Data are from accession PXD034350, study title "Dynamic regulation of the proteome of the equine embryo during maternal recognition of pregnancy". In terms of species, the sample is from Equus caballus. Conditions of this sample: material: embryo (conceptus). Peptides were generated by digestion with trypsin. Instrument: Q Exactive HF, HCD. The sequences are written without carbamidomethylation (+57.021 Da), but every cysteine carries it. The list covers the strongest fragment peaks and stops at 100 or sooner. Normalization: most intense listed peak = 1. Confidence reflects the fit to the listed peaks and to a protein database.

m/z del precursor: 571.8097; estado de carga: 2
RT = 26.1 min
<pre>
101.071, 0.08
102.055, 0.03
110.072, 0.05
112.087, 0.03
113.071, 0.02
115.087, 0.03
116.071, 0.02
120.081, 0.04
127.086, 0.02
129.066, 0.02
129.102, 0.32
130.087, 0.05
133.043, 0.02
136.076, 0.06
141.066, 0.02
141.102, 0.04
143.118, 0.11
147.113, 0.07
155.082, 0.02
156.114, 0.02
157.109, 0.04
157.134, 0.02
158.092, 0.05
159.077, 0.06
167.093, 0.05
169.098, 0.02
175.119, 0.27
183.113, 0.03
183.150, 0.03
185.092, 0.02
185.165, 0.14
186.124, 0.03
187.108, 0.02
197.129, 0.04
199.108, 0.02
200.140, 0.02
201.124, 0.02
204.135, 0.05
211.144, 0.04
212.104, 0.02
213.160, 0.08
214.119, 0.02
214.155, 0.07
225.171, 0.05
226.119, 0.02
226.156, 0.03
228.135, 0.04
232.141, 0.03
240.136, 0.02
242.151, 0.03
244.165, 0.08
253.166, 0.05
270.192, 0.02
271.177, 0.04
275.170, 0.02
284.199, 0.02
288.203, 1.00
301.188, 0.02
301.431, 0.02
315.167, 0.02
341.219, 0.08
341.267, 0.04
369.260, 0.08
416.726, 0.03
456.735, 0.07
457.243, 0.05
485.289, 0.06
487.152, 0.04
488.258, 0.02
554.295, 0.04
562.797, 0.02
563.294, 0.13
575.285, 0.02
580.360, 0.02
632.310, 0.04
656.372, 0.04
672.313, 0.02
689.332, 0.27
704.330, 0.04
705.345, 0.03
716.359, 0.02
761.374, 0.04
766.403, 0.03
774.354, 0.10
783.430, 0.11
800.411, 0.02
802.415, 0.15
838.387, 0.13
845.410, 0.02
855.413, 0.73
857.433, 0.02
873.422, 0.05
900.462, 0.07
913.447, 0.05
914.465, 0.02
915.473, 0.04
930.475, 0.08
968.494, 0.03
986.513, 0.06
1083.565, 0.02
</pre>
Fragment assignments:
  175.119 y1
  288.203 y2
  774.354 y6
  873.422 y7
  986.513 y8
  270.192 b2
  369.260 b3
  580.360 b5
  855.413 b7
  968.494 b8
  157.109 y1-18
  158.092 y1-17
  271.177 y2-17
  253.166 b2-17
  838.387 b7-17
  341.267 a3
  562.797 precursor-18^2
  563.294 precursor-17^2
  197.129 VP internal
  212.104 PN internal
  112.087 immonium R-17
  133.043 immonium C(cam)
Best candidate: RLVPNCDIR
Confidence: 99%
Chemical formula: C47H83N17O14S; Matched intensity: 45%; Bonds covered: 6 of 8; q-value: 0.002; Species: Equus caballus; Observed mass: 1141.605 Da; Order not shown by the fragments: P4-N5, C6-D7
Likely also present: IVQIGGSNAQR, charge 2, m/z 571.82; its peaks: b2 213.160, b3 341.219, y4 488.258, y5 575.285, y6 632.310, y7 689.332, y8 802.415, y9 930.475